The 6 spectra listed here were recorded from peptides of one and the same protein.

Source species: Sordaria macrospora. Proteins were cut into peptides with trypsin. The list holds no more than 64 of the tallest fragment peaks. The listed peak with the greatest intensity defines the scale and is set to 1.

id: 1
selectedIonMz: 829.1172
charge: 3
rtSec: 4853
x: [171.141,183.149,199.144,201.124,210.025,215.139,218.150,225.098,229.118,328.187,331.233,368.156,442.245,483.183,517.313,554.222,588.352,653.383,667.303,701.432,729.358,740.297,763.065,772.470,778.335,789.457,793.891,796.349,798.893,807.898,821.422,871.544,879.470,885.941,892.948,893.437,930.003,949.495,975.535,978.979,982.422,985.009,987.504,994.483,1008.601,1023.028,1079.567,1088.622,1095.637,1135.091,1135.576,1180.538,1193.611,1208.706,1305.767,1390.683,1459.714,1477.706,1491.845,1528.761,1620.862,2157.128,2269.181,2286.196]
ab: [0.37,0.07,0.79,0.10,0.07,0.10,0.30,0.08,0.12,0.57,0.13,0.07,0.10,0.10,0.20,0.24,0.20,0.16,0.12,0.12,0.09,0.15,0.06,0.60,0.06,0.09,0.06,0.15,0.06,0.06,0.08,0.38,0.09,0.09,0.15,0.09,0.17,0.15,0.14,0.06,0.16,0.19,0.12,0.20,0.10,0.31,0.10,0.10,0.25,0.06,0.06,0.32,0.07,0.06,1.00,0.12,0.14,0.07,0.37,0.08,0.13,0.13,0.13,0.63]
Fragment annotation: y2+ +AK at 218.150, y3+ +I at 331.233, y4+ +W at 517.313, y5+ +A at 588.352, y6+ +L at 701.432, y7+ +A at 772.470, y8+ +V at 871.544, y9+ +H at 1008.601, y10+ +S at 1095.637, y11+ +I at 1208.706, y12+ +P at 1305.767, y12++ at 653.383, y13+ +W at 1491.845, y14+ +E at 1620.862, y15++ +H at 879.470, y16++ +T at 930.003, y17++ +D at 987.504, y18++ +A at 1023.028, y19++ +I at 1079.567, y20+++ +E at 763.065, y21++ +V at 1193.611, b2+ +VV at 199.144, b3+ +E at 328.187, b9+ at 994.483, b12+ +WPI at 1390.683, b13+ +S at 1477.706, b14++ +H at 807.898, b16++ +VA at 892.948, b17++ +L at 949.495, b18++ +A at 985.009, y2-NH3+ at 201.124, y20-H2O+ at 2269.181, y20-H2O++ at 1135.091, y20-NH3++ at 1135.576, b13-H2O+ at 1459.714, b14-H2O++ at 798.893, internal SH at 225.098, internal VE at 229.118, internal THE at 368.156, internal ALAW at 442.245, internal DTHE at 483.183
Putative peptide: VVEIADTHEWPISHVALAWIAK
Confidence: firm
Not ruled out: nothing close

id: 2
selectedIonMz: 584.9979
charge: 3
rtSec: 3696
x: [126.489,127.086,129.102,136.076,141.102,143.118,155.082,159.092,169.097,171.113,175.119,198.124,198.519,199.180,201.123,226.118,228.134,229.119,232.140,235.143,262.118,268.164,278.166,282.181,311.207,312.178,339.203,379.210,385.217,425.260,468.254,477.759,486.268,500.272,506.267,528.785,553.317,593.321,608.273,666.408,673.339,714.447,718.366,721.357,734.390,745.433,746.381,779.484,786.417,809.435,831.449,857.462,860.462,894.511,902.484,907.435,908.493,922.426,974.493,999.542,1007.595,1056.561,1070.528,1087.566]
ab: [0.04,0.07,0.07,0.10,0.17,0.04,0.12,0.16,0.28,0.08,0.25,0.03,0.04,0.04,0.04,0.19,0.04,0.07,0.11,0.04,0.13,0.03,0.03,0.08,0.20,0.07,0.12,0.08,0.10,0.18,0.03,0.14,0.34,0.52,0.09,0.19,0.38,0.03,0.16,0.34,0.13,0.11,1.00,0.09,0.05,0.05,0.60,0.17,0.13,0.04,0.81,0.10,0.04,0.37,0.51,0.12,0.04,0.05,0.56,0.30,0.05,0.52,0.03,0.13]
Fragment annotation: y1+ +R at 175.119, y2+ +H at 312.178, y3+ +I at 425.260, y4+ +Q at 553.317, y5+ +L at 666.408, y6+ +L at 779.484, y7+ +D at 894.511, y8+ +I at 1007.595, b3+ +RLD at 385.217, b4+ +T at 486.268, b6+ +PY at 746.381, b8+ +ID at 974.493, b9+ +L at 1087.566, b2-NH3++ at 127.086, b4-H2O+ at 468.254, internal QIH at 379.210, imm(Y) at 136.076
Putative peptide: RLDTPYIDLLQIHR
Confidence: firm
Not ruled out: nothing close

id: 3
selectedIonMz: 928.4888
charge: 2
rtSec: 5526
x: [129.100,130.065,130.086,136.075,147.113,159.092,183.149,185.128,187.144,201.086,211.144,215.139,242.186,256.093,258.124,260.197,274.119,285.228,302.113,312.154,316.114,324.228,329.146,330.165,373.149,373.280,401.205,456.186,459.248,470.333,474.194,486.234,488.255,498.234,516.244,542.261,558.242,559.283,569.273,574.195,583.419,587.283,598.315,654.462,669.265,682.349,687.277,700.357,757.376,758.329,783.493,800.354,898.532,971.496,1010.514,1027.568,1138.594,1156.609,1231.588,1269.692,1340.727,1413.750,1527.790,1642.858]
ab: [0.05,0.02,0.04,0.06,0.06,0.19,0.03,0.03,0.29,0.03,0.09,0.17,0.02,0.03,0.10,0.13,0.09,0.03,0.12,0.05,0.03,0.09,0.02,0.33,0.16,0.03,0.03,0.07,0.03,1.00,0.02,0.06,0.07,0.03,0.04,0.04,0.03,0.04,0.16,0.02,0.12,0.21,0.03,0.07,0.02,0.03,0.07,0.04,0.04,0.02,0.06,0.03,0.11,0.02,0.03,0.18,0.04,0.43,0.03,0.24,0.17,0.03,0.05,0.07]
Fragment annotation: y1+ +K at 147.113, y2+ +L at 260.197, y3+ +L at 373.280, y4+ +P at 470.333, y5+ +L at 583.419, y7+ +EA at 783.493, y8+ +D at 898.532, y9+ +E at 1027.568, y10+ +E at 1156.609, y11+ +I at 1269.692, y12+ +A at 1340.727, b2+ +TL at 215.139, b3+ +D at 330.165, b4+ +W at 516.244, b5+ +A at 587.283, y1-NH3+ at 130.086, y2-H2O+ at 242.186, y10-H2O+ at 1138.594, b3-H2O+ at 312.154, b4-H2O+ at 498.234, b5-H2O+ at 569.273, b6-H2O+ at 682.349, a2+ at 187.144, a5+ at 559.283, internal LP-CO at 183.149, internal AI at 185.128, internal EA at 201.086, internal LP at 211.144, internal WA at 258.124, internal DW-CO at 274.119, internal DW at 302.113, internal DEA at 316.114, internal LPL at 324.228, internal DWA at 373.149, internal LDWA at 486.234, imm(W) at 159.092
Putative peptide: TLDWAIEEDEALPLLK
Confidence: firm
Not ruled out: nothing close

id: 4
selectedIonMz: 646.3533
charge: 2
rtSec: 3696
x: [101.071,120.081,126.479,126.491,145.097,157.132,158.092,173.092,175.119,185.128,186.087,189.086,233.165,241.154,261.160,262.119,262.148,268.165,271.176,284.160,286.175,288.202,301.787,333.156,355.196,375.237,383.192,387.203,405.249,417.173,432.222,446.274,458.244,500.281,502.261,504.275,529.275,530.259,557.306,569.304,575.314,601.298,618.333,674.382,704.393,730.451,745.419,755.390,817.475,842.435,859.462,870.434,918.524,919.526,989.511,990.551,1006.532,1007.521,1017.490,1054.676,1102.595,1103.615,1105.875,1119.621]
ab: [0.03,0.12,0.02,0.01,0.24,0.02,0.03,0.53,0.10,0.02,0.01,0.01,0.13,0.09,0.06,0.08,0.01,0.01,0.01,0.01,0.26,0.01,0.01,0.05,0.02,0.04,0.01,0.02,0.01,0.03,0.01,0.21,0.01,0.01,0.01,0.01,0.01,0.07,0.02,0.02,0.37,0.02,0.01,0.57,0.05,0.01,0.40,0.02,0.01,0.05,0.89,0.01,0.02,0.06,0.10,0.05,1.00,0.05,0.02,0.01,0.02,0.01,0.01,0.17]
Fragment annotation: y1+ +R at 175.119, y2+ +L at 288.202, y3+ +S at 375.237, y4+ +A at 446.274, y5+ +E at 575.314, y6+ +V at 674.382, y7+ +A at 745.419, y8+ +N at 859.462, y9+ +F at 1006.532, y10+ +I at 1119.621, b2+ +TA at 173.092, b3+ +I at 286.175, y1-NH3+ at 158.092, y2-NH3+ at 271.176, y5-H2O+ at 557.306, y8-NH3+ at 842.435, y9-NH3+ at 989.511, y10-NH3+ at 1102.595, b3-H2O+ at 268.165, b5-H2O+ at 529.275, b5-NH3+ at 530.259, b6-NH3+ at 601.298, a2+ at 145.097, internal AI-CO at 157.132, internal AI at 185.128, internal NA at 186.087, internal IF-CO at 233.165, internal IF at 261.160, internal FN at 262.119, internal FNA at 333.156, internal FNAV at 432.222, imm(F) at 120.081
Putative peptide: TAIFNAVEASLR
Confidence: firm
Not ruled out: nothing close

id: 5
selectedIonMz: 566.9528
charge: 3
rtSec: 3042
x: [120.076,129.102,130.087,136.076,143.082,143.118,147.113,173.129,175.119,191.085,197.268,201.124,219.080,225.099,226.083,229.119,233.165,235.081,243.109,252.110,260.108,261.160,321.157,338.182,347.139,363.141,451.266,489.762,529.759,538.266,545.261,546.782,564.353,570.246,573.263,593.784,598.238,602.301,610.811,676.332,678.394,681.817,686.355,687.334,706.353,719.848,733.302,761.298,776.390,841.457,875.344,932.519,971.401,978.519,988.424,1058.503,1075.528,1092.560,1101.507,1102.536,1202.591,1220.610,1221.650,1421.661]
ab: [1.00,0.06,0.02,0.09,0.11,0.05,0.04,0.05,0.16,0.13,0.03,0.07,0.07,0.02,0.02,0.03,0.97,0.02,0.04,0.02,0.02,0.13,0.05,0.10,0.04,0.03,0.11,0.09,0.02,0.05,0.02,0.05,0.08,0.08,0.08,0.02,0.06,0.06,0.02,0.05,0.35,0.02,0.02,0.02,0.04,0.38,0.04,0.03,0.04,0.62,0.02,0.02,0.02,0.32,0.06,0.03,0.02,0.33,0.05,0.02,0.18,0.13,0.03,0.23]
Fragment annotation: y1+ +R at 175.119, y2+ +Y at 338.182, y3+ +L at 451.266, y4+ +L at 564.353, y5+ +N at 678.394, y6+ +Y at 841.457, y7+ +H at 978.519, y7++ at 489.762, y8+ +N at 1092.560, y8++ at 546.782, y9+ +Q at 1220.610, y9++ at 610.811, y10++ +M at 676.332, y11++ +S at 719.848, y12++ +I at 776.390, b2+ +FI at 261.160, y2-NH3+ at 321.157, y8-NH3+ at 1075.528, y8-NH3++ at 538.266, y9-NH3++ at 602.301, y11-NH3+ at 1421.661, a2+ at 233.165, internal IS-CO at 173.129, internal SM-CO at 191.085, internal IS at 201.124, internal SM at 219.080, internal QN at 243.109, internal NH at 252.110, internal MQ at 260.108, internal SMQ at 347.139, imm(Y) at 136.076
Putative peptide: FISMQNHYNLLYR
Confidence: firm
Not ruled out: nothing close

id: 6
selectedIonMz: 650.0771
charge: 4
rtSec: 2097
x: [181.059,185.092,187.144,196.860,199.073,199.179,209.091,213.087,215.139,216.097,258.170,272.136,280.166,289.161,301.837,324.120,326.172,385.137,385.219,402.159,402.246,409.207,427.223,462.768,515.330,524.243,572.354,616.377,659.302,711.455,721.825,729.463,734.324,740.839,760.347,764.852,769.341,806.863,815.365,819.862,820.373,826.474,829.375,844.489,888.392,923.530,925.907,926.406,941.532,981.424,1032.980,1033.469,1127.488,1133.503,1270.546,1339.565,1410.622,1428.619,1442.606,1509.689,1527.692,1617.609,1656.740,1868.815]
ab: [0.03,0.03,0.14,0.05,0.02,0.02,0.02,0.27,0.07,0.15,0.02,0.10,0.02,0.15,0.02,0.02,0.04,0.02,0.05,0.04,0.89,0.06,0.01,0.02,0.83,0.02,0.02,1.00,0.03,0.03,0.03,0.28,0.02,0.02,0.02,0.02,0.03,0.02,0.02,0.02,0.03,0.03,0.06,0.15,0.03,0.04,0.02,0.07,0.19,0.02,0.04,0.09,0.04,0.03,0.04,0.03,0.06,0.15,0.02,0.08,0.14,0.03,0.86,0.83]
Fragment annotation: y2+ +NR at 289.161, y3+ +I at 402.246, y4+ +I at 515.330, y4++ at 258.170, y5+ +T at 616.377, y6+ +L at 729.463, y7+ +D at 844.489, y8+ +P at 941.532, b2+ +SQ at 216.097, b4+ +GE at 402.159, b6+ +KE at 659.302, b7+ +T at 760.347, b8+ +Q at 888.392, b11+ +SGT at 1133.503, b12+ +H at 1270.546, b14+ +GT at 1428.619, b15+ +V at 1527.692, b16+ +E at 1656.740, b18+ +PD at 1868.815, y2-NH3+ at 272.136, y3-NH3+ at 385.219, y6-H2O+ at 711.455, y7-H2O+ at 826.474, y8-H2O+ at 923.530, y8-NH3++ at 462.768, b2-NH3+ at 199.073, b4-NH3+ at 385.137, b14-H2O+ at 1410.622, b15-H2O+ at 1509.689, b16-H2O++ at 819.862, b16-NH3++ at 820.373, b18-H2O++ at 925.907, b18-NH3++ at 926.406, b20-H2O++ at 1032.980, b20-NH3++ at 1033.469, internal PD-CO at 185.092, internal LT-CO at 187.144, internal PD at 213.087, internal LT at 215.139, internal VEP at 326.172
Putative peptide: SQGEKETQSGTHGTVEPDLTIINR
Confidence: firm
Not ruled out: nothing close

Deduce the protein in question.
NADP-dependent oxidoreductase domain-containing protein (SMACR_07934, A0A8S8ZDH5).

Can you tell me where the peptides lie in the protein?
TLDWAIEEDEALPLLK (44-59), TAIFNAVEASLR (138-149), RLDTPYIDLLQIHR (150-163), FISMQNHYNLLYR (214-226), SQGEKETQSGTHGTVEPDLTIINR (267-290), VVEIADTHEWPISHVALAWIAK (291-312).

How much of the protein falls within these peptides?
101 out of 359 residues (28%).